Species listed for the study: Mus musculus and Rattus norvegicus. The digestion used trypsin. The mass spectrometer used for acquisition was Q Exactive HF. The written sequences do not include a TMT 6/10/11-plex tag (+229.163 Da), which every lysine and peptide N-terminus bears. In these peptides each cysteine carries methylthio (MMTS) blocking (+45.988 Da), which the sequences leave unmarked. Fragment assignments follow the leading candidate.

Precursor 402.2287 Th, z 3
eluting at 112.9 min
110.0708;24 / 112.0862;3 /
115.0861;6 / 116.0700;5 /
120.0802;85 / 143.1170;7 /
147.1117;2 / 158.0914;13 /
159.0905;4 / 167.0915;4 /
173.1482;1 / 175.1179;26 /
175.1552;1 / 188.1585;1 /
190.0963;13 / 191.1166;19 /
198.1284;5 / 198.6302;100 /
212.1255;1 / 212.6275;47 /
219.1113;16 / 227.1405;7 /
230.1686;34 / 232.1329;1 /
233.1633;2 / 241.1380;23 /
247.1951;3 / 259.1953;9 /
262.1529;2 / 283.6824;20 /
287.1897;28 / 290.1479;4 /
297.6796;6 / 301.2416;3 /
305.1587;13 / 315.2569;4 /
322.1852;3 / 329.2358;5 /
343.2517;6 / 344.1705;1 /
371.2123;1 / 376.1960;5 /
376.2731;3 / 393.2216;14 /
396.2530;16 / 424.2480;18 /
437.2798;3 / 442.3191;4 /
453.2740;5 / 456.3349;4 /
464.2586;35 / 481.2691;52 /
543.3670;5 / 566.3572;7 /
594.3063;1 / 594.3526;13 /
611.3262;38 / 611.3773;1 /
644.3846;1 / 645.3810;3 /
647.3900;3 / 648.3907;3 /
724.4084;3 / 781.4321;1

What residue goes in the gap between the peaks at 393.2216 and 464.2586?
The residue mass of alanine (A) is 71.0371, which matches the gap of 71.0370.

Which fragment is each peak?
y1 +R 175.12; y2 +F 322.19; y3 +A 393.22; y4 +A 464.26; y5 +F 611.33; y6 +L 724.41; y7 +G 781.43; b1 +G 287.19; b2 +H 424.25; b2^2 212.63; b3 +G 481.27; b3^2 241.14; b4 +L 594.35; b4^2 297.68; b5^2 +F 371.21; y1-NH3 158.09; y2-NH3 305.16; y3-NH3 376.20; b3-H2O^2 232.13; a1 259.20; a2 396.25; a3 453.27; a4 566.36; internal FA-CO 191.12; internal FA 219.11; internal FAA 290.15; imm H 110.07; imm R-NH3 112.09; imm F 120.08; tag ion 230.17

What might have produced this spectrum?
- GHGLFAAFR (confidence 99%)

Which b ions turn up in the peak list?
b1, b2, b3, b4 and b5.